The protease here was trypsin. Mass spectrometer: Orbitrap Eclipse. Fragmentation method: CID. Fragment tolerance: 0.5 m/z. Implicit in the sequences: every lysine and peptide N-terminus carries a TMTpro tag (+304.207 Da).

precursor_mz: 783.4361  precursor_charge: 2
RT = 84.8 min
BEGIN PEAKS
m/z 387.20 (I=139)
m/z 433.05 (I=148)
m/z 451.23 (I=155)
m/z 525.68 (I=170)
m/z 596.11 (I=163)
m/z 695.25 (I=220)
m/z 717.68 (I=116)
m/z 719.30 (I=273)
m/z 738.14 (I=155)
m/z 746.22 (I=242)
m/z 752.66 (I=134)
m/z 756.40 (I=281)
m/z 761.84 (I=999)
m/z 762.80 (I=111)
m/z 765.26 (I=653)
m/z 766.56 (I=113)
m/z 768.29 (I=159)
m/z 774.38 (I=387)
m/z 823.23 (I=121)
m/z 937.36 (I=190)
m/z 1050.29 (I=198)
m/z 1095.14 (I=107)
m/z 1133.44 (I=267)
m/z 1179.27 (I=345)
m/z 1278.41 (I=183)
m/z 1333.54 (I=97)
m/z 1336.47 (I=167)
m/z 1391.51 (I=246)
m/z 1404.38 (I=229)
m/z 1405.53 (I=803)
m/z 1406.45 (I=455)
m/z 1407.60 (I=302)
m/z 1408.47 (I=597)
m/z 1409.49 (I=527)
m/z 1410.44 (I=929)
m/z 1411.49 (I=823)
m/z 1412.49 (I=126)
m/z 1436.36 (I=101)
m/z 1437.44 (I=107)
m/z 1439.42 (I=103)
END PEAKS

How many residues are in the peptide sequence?
Number of residues: 10.

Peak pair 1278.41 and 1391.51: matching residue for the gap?
Here the gap is 113.10, a match for leucine or isoleucine (L/I) with its residue mass of 113.08.

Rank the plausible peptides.
QM[Dioxidation]VQNIEVIR
P(correct): 90%
Close rivals: none

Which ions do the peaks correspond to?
[(387.20, "y3 +VIR"), (1133.44, "y9"), (433.05, "b1 +Q"), (596.11, "b2 +M[Dioxidation]"), (695.25, "b3 +V"), (823.23, "b4 +Q"), (937.36, "b5 +N"), (1050.29, "b6 +I"), (1179.27, "b7 +E"), (1278.41, "b8 +V"), (1391.51, "b9 +I"), (774.38, "precursor-H2O^2+")]

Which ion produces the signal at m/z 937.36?
That's b5 at m/z 937.36, in other words the first 5 residues (QMVQN), charge 1+.

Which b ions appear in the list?
b1, b2, b3, b4, b5, b6, b7, b8 and b9.

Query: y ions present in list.
y3 and y9.